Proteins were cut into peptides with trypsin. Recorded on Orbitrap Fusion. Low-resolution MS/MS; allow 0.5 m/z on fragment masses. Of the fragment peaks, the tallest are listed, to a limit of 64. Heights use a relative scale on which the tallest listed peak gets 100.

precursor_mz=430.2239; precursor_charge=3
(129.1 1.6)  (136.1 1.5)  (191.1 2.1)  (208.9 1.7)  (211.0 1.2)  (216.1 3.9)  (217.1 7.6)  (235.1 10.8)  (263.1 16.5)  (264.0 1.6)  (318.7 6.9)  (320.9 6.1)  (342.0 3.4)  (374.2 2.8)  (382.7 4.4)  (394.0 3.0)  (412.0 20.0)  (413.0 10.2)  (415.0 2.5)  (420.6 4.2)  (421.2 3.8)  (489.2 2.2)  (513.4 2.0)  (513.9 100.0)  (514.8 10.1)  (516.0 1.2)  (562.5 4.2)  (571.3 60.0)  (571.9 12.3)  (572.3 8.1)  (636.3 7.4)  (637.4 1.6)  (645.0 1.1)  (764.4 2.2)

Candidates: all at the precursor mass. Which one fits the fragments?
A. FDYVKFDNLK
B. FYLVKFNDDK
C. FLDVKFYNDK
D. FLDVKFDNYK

(A)
Count of matched b and y ions: 11 for A, 3 for B, 4 for C and 3 for D.

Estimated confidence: 99%
Explained peaks: imm(Y) (136.1) | a2 (235.1) | b2 (263.1) | y6++ (382.7) | y4 (489.2) | y8++ (513.9) | y9++ (571.3) | y5 (636.3) | y5 isotope (637.4) | y6 (764.4)